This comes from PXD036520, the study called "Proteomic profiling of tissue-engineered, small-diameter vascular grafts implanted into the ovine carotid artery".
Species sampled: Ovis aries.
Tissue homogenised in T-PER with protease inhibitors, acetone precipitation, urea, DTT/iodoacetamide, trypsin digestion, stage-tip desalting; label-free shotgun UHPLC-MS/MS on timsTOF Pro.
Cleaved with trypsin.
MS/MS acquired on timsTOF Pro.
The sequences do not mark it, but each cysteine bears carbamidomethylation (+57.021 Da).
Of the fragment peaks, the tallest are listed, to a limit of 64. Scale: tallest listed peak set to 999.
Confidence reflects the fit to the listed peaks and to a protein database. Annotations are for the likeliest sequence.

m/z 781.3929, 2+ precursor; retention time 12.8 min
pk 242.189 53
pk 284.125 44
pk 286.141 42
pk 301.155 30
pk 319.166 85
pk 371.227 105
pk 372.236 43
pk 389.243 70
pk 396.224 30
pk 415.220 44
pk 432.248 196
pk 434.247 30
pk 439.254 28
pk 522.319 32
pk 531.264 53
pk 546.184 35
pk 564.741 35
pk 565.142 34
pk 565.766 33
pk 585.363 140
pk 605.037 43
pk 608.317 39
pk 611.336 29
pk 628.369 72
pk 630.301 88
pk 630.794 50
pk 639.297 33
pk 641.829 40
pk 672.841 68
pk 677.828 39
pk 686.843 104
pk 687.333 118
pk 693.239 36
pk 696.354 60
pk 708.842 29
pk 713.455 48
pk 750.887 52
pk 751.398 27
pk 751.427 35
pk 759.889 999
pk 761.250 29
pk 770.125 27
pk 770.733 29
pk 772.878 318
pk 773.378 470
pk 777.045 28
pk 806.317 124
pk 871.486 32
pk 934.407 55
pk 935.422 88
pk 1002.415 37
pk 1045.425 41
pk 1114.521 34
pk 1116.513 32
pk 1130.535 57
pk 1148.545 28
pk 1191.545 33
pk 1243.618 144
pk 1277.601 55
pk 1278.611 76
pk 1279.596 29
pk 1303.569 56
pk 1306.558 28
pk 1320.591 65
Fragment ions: none made
Interpretation: no reliable match
Precursor neutral mass: 1560.771 Da